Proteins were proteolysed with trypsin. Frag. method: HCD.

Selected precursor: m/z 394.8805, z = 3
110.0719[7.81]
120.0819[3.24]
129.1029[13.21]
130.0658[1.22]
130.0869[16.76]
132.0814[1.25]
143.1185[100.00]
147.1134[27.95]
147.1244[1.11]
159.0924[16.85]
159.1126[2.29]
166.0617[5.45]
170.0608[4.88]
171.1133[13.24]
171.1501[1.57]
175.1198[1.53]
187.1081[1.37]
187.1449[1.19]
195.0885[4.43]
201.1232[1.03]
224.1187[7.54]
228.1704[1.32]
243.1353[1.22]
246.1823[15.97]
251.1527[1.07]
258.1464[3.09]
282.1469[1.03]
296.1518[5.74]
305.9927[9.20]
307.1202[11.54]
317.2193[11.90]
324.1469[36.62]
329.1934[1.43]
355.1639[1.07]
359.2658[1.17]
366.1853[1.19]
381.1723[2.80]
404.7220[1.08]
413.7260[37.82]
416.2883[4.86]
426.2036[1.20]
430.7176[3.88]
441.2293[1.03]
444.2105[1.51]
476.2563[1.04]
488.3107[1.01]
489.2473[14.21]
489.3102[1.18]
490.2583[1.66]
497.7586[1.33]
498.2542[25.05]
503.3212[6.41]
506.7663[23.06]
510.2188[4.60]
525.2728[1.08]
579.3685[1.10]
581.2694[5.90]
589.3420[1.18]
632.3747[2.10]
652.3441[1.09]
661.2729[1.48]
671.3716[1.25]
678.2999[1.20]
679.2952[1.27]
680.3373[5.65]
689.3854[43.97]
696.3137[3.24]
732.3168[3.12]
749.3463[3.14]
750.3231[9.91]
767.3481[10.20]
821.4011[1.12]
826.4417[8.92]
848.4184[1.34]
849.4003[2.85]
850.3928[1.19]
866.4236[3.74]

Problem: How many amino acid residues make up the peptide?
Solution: 11 residues.

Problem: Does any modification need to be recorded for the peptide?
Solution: No, there is none to report.

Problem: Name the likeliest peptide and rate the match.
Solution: GLWHGESVAVK
Assignment confidence: 99%

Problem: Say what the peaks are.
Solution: [(147.1134, "y1"), (246.1823, "y2"), (317.2193, "y3"), (159.1126, "y3^2+"), (416.2883, "y4"), (503.3212, "y5"), (689.3854, "y7"), (826.4417, "y8"), (413.7260, "y8^2+"), (506.7663, "y9^2+"), (171.1133, "b2"), (767.3481, "b7"), (866.4236, "b8"), (129.1029, "y1-H2O"), (130.0869, "y1-NH3"), (228.1704, "y2-H2O"), (671.3716, "y7-H2O"), (404.7220, "y8-H2O^2+"), (497.7586, "y9-H2O^2+"), (498.2542, "y9-NH3^2+"), (749.3463, "b7-H2O"), (143.1185, "a2"), (187.1081, "SV internal"), (195.0885, "HG internal"), (258.1464, "SVA internal"), (296.1518, "WH-CO internal"), (324.1469, "WH internal"), (110.0719, "immonium H"), (159.0924, "immonium W")]